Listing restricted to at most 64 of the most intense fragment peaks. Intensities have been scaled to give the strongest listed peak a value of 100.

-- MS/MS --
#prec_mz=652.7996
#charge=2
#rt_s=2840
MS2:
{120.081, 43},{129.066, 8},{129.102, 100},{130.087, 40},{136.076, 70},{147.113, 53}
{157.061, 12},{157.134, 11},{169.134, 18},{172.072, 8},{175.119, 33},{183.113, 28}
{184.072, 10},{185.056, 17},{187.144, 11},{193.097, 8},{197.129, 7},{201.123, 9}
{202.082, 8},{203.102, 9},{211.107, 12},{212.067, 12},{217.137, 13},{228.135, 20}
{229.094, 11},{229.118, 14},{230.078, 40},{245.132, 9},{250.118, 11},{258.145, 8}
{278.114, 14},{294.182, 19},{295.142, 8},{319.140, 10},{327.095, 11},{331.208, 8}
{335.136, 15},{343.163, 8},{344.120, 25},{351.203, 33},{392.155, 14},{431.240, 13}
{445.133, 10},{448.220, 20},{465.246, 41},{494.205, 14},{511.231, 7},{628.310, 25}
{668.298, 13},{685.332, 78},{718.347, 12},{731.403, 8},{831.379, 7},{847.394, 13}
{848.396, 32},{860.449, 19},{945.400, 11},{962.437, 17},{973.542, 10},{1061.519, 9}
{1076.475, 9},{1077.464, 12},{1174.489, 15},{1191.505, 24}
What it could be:
1) IDNNYGYNGFK	confident
Elemental formula: C59H81N15O19
Theoretical neutral mass: 1303.5833 Da
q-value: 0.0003
Protein: Outer membrane protein beta-barrel domain-containing protein (TDE_2308, Q73KB1)
Protein positions: 43-53
Protein's organism: Treponema denticola
Order not shown by the fragments: none
Assignments: immonium F = 120.08 | y_1-H2O = 129.10 | y_1-NH3 = 130.09 | immonium Y = 136.08 | y_1 = 147.11 | internal-NG = 172.07 | a_2 = 201.12 | internal-DN-CO = 202.08 | b_2-H2O = 211.11 | internal-NN = 229.09 | b_2 = 229.12 | internal-DN = 230.08 | internal-NY-CO = 250.12 | internal-NY = 278.11 | y_2 = 294.18 | internal-NGF = 319.14 | internal-NYG = 335.14 | b_3 = 343.16 | internal-DNN = 344.12 | y_3 = 351.20 | internal-NNY = 392.16 | y_4-NH3 = 448.22 | y_4 = 465.25 | y_5 = 628.31 | y_6 = 685.33 | y_7 = 848.40 | y_8 = 962.44 | y_9 = 1076.48 | y_10-NH3 = 1174.49 | y_10 = 1191.51
Another precursor seems to contribute: IMTIETADAANR, charge 2, m/z 653.33; its peaks: y_1 = 175.12 | b_2 = 245.13 | y_4 = 431.24 | y_7 = 718.35 | y_8 = 847.39 | y_10 = 1061.52

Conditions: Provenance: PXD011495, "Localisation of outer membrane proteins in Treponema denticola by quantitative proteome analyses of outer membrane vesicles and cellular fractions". The biological material was derived from Treponema denticola ATCC 35405. The sample: strain: ATCC 35405. enzyme=trypsin. MS/MS on Q Exactive, fragmentation by HCD.